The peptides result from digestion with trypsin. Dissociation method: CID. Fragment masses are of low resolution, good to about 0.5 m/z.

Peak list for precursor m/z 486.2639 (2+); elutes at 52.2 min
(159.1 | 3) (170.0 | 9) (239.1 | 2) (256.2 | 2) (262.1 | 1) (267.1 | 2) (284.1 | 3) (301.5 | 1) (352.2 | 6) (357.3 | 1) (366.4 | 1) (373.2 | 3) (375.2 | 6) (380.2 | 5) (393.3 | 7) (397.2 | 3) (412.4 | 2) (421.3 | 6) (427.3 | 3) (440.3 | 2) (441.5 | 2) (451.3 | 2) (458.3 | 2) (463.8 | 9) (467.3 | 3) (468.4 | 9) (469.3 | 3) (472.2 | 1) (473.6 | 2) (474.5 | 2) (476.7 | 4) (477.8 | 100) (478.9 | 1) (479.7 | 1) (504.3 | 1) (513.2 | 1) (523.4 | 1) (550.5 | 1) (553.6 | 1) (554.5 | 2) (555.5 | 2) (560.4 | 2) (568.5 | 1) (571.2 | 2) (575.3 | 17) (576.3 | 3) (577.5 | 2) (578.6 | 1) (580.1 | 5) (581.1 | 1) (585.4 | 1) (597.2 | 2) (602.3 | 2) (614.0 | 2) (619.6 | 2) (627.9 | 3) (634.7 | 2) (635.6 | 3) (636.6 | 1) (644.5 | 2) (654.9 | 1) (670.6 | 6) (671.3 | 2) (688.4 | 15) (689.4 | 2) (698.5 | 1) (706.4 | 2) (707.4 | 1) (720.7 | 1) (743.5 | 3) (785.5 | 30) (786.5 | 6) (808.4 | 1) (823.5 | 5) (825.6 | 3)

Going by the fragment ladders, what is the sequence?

Neutral mass 970.513 Da (precursor m/z 486.2639, 2+).

y ladder, read from the C-terminal end, beginning with water plus a proton (19.018):
y 375.2: +356.2 = a gap, left open
y 575.3: +200.1 = a mass that would fit A + E, or C + P, or L/I + S, or T + V
y 688.4: +113.1 = L/I
y 785.5: +97.1 = P
Delta (MH+ - last y): 186.0 = W

b series, reading in from the N-terminus, initial value a proton (1.007):
b2 284.1: +283.1 = a mass that would fit P + W
b3 397.2: +113.1 = L/I
b4 468.4: +71.2 = A
b5 597.2: +128.8 = E
b7 825.6: +228.4 = a mass that would fit D + L/I, or E + V, or M + P, or N + N
MH+ minus water minus the last b ion: 127.9 = K/Q

Sequence with mass gaps: WPLAE[228.4](K/Q). Leu and Ile weigh the same, so both are written L.

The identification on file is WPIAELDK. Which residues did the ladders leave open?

228.4 = LD (calculated 228.111)
Total: 970.512 Da calculated, 970.513 Da from the precursor.

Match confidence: 99%
Interpreted peaks: 284.1 -> b2, 375.2 -> y3, 393.3 -> y7²⁺, 397.2 -> b3, 468.4 -> b4, 469.3 -> b4+i, 575.3 -> y5, 576.3 -> y5+i, 597.2 -> b5, 688.4 -> y6, 689.4 -> y6+i, 785.5 -> y7, 786.5 -> y7+i, 825.6 -> b7